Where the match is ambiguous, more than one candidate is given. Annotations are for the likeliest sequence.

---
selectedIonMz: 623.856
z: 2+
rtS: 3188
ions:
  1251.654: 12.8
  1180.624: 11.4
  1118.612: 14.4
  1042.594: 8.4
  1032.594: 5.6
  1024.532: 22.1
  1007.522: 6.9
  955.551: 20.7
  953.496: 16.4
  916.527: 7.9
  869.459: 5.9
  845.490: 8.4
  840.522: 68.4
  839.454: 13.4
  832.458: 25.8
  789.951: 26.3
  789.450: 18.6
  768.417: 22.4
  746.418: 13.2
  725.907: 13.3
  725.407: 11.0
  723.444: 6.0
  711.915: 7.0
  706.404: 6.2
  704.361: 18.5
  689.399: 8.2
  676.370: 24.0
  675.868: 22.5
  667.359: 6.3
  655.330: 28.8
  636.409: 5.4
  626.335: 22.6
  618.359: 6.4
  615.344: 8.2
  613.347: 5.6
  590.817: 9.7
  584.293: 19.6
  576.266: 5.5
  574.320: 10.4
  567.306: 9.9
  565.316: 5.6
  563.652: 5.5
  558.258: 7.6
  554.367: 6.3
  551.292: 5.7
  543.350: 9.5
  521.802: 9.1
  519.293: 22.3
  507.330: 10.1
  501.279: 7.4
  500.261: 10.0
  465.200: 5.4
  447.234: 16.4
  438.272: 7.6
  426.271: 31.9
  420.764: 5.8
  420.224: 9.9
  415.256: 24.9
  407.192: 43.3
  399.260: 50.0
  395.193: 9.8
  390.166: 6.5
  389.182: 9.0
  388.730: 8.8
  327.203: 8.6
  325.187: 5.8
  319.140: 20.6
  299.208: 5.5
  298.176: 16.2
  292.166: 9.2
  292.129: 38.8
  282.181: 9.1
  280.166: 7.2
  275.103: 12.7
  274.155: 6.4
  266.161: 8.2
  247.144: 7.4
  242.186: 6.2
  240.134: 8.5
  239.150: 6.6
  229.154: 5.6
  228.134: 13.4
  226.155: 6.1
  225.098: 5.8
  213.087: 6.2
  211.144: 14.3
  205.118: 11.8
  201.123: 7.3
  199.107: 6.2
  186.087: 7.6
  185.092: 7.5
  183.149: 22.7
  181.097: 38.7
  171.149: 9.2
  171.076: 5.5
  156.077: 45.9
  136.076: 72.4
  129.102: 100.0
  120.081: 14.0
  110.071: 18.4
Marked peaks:
mz,ion
205.118,y2 +SV
415.256,y4 +PL
543.350,y5 +K
840.522,y8 +PSL
420.764,y8++
955.551,y9 +D
1118.612,y10 +Y
292.166,b2 +KY
407.192,b3 +D
704.361,b6 +PSL
832.458,b7 +K
1042.594,b9 +PL
521.802,b9++
565.316,b10++ +S
551.292,y10-NH3++
274.155,b2-H2O
389.182,b3-H2O
390.166,b3-NH3
676.370,a6
615.344,precursor-NH3++
280.166,int(PSL-H2O)
298.176,int(PSL)
426.271,int(PSLK)
636.409,int(PSLKPL)
136.076,imm(Y)
Proposed peptide: KYDPSLKPLSV, 99%
Modified residues: none; Monoisotopic mass: 1245.6969 Da; Intensity explained: 31%; Source protein: Carbonic anhydrase 2 (CA2, P00918); Protein positions: 39-49; Protein's organism: Homo sapiens; Precursor neutral mass: 1245.697 Da; Order not shown by the fragments: P4-L6, P8-L9
Likely interfering peptide: YQKVVAGVANALAHKYH (3+), giving y1 156.077, b2 292.129, y2 319.140, b3 420.224, y3 447.234, b4 519.293, y4 584.293, b5 618.359, y5 655.330, b6 689.399, b7 746.418, y6 768.417, y7 839.454, b8 845.490, b9 916.527, y8 953.496, y9 1024.532, y11 1180.624, y12 1251.654

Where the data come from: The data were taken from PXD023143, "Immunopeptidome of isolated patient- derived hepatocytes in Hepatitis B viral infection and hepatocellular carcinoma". Sample species: Homo sapiens. Sample details: extract: HLA-I bound peptides (immunoprecipitation). Sample preparation did not include digestion with a protease. The instrument in this experiment was Orbitrap Fusion Lumos; ions were fragmented by HCD.